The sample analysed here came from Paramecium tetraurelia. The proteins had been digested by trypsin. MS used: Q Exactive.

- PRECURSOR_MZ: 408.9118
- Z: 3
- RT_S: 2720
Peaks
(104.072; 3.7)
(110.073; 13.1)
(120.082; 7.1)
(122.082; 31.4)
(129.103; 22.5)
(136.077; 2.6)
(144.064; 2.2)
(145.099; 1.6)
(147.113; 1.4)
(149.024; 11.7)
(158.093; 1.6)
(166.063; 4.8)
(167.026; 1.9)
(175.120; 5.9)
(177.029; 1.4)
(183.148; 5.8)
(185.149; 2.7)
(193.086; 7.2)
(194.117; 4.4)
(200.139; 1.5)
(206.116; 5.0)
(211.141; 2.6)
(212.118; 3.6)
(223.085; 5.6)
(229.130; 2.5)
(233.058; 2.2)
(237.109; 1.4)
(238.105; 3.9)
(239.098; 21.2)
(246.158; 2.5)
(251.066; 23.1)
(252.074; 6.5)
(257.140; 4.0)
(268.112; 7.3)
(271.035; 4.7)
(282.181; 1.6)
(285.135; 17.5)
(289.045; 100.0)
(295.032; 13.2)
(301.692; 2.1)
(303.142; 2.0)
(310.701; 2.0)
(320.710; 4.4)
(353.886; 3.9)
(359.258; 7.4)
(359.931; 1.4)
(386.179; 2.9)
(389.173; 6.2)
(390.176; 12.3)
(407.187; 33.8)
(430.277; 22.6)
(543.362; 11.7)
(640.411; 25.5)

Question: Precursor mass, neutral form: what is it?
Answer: 1223.714 Da, calculated as (m/z − 1.00728) × 3.

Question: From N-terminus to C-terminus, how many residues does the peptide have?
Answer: 11 amino acid residues.

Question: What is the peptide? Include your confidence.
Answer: FHTAKPLALAR, 99%

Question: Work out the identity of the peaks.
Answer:
imm(H)	110.073
imm(F)	120.082
y1-NH3	158.093
y1	175.120
y2-NH3	229.130
y2	246.158
a2	257.140
internal-PLA	282.181
b2	285.135
y6²⁺	320.710
b3	386.179
y4	430.277
y5	543.362
y6	640.411

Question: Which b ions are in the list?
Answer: b2 and b3.